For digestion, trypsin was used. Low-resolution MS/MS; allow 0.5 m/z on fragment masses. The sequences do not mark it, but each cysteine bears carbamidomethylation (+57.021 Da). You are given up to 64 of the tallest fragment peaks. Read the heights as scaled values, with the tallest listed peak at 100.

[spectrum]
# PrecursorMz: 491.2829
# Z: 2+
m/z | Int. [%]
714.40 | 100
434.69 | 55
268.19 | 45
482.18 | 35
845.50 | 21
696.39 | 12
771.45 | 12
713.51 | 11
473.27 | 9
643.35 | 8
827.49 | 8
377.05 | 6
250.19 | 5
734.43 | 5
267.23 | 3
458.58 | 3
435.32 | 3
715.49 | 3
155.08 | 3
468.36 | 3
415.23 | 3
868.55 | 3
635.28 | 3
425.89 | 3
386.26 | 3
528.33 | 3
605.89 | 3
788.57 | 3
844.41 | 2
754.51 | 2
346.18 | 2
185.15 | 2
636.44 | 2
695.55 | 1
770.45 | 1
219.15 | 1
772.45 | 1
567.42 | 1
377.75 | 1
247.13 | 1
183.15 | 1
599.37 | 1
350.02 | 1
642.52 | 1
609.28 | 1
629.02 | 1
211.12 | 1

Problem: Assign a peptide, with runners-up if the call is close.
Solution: K(+8.01)GYELDIK(+8.01)
Confidence: 99%
Runners-up: none

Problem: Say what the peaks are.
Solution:
- y1+, 155.08
- y2+, 268.19
- y6+, 788.57
- y7+, 845.50
- b5+, 599.37
- b6+, 714.40
- y2-H2O+, 250.19
- y6-NH3+, 771.45
- b4-H2O+, 468.36
- b6-H2O+, 696.39
- prec-H2O++, 482.18
- b6+ isotope, 715.49
- y6-NH3+ isotope, 772.45